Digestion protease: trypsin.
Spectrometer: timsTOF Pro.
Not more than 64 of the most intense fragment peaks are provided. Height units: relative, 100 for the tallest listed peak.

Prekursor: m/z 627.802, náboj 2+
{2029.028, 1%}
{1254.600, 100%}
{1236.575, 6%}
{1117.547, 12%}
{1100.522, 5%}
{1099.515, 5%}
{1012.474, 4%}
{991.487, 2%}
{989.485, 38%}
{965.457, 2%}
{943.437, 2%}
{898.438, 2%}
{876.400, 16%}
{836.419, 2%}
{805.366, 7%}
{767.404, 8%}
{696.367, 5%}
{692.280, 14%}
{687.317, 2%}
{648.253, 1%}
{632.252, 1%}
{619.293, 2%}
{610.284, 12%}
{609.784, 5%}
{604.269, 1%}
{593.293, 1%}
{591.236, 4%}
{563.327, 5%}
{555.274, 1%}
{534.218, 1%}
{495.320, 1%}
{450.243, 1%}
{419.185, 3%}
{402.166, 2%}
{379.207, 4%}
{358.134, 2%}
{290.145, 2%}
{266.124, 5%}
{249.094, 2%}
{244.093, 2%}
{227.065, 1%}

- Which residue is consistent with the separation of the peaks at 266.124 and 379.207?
  It works out to 113.083, which fits leucine or isoleucine (L/I) (residue mass 113.084).

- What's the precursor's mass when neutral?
  Neutral mass = 2 × (m/z − 1.00728) = 1253.589 Da.

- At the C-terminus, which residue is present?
  R, that is, arginine.

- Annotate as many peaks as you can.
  [(1254.60, "precursor"), (989.49, "y9"), (876.40, "y8"), (692.28, "y6"), (1117.55, "y10"), (805.37, "y7"), (1100.52, "y10-NH3"), (266.12, "b2"), (563.33, "b5"), (379.21, "b3"), (591.24, "y5"), (419.19, "y3"), (965.46, "b9"), (836.42, "b8"), (249.09, "b2-NH3"), (619.29, "precursor-NH3(2+)"), (290.15, "y2"), (450.24, "b4"), (534.22, "y4")]

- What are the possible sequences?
  HQLALTGDEDR
Certainty: 99%